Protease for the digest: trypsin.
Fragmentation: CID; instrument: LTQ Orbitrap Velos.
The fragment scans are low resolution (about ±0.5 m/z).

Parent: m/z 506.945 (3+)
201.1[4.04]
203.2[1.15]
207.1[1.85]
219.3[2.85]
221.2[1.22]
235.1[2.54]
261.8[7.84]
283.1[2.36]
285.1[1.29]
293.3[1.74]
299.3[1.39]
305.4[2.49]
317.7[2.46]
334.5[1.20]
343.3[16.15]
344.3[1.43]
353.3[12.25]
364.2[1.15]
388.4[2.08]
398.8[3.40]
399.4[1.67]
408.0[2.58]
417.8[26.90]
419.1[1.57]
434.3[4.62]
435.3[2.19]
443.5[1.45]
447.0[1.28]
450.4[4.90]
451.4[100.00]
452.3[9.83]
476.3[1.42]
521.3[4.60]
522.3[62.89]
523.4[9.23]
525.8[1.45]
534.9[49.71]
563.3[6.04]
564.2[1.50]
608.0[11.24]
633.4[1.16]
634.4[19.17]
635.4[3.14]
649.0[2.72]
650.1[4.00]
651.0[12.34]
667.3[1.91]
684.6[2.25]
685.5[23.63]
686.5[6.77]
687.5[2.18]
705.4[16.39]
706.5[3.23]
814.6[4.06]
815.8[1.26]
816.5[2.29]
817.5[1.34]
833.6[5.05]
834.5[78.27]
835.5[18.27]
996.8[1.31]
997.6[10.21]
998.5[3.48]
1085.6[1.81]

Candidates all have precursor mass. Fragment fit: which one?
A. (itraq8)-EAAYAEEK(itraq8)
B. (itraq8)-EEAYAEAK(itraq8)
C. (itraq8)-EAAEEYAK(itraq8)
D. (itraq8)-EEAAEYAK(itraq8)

(D)

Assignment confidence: confident
Identified fragments:
y(1)	451.4
y(2)	522.3
y(2)++	261.8
y(3)	685.5
y(3)++	343.3
y(4)	814.6
y(4)++	408.0
y(7)	1085.6
b(2)	563.3
b(3)	634.4
b(4)	705.4
b(4)++	353.3
b(5)	834.5
b(5)++	417.8
b(6)	997.6
b(7)++	534.9
y(4)-H2O++	398.8
b(5)-H2O	816.5
y(1) isotope	452.3
y(2) isotope	523.4
b(2) isotope	564.2
b(3) isotope	635.4
y(3) isotope	686.5
b(4) isotope	706.5
b(5)-H2O isotope	817.5
b(5) isotope	835.5
b(6) isotope	998.5